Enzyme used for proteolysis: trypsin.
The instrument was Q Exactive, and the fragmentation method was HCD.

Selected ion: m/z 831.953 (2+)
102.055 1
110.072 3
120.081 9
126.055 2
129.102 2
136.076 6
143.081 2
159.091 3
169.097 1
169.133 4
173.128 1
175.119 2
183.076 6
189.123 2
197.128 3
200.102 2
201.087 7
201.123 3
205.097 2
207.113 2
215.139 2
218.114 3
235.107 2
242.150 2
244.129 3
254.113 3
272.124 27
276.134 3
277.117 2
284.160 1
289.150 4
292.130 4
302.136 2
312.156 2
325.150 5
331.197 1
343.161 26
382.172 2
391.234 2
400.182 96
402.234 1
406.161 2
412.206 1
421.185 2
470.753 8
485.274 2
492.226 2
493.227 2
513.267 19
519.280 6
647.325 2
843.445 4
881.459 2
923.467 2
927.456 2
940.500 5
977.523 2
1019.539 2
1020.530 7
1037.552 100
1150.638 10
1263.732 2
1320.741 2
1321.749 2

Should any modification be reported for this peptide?
Yes, the peptide has acetylation on the N-terminus.

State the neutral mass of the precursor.
Take the m/z, subtract 1.00728, multiply what remains by 2, and you get 1661.891 Da.

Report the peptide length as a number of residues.
The peptide is 16 residues long.

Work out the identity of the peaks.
{"175.119": "y1 +R", "647.325": "y5", "843.445": "y7 +PV", "940.500": "y8 +P", "470.753": "y8++", "1037.552": "y9 +P", "519.280": "y9++", "1150.638": "y10 +I", "1320.741": "y12 +GL", "201.087": "b2 +(ac)-SA", "272.124": "b3 +A", "343.161": "b4 +A", "400.182": "b5 +G", "513.267": "b6 +L", "923.467": "y8-NH3", "1019.539": "y9-H2O", "1020.530": "y9-NH3", "183.076": "b2-H2O", "254.113": "b3-H2O", "325.150": "b4-H2O", "382.172": "b5-H2O", "102.055": "a1", "244.129": "a3", "485.274": "a6", "143.081": "internal AA", "169.133": "internal PV-CO", "197.128": "internal PV", "200.102": "internal AQ", "242.150": "internal AGL", "284.160": "internal PVS", "391.234": "internal PPPV", "159.091": "imm W", "1321.749": "y12 13C"}

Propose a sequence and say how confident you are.
(ac)-SAAAGLIPPPVSWAQR (very strong, 99%)

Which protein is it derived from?
Cytosolic Prostaglandin E synthase (cPges, Q9VH95), residues 2 to 17.